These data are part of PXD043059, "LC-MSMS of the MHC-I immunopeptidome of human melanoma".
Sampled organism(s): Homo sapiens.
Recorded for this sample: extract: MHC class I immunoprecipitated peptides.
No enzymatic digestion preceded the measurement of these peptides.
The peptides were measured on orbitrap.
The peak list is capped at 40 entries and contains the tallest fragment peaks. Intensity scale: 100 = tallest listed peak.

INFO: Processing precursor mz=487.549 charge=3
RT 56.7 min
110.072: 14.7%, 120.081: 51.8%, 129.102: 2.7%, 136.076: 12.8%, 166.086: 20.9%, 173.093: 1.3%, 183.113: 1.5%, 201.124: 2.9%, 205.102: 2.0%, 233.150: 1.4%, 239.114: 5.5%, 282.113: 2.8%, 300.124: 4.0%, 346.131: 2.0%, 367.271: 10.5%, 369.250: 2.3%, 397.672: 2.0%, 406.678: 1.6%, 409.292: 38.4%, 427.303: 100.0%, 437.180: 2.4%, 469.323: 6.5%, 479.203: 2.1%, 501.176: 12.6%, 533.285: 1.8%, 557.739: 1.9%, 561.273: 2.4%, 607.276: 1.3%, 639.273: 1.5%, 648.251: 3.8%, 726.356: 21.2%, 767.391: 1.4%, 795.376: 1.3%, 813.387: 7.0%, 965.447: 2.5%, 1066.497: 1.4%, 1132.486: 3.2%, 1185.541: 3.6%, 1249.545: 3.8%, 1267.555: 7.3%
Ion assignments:
110.072  imm H
120.081  imm F
136.076  imm Y
166.086  y1
239.114  b2
437.180  b4-CH4SO
501.176  b4
557.739  b10-H2O(2+)
639.273  b11-H2O(2+)
648.251  b5
726.356  y6
795.376  y7-H2O
813.387  y7
1132.486  b10
Ranking:
#1 HTM[Oxidation]DFSPRSGYF - 99%
Modified residues: oxidation on M3; Explained intensity: 43%; Bonds covered: 6 of 11; Protein: U3 small nucleolar RNA-associated protein 18 homolog (UTP18, Q9Y5J1); Protein's organism: Homo sapiens; Precursor neutral mass: 1459.625 Da; Residues the ladder does not order: H1-T2, M3-D4, P7-G10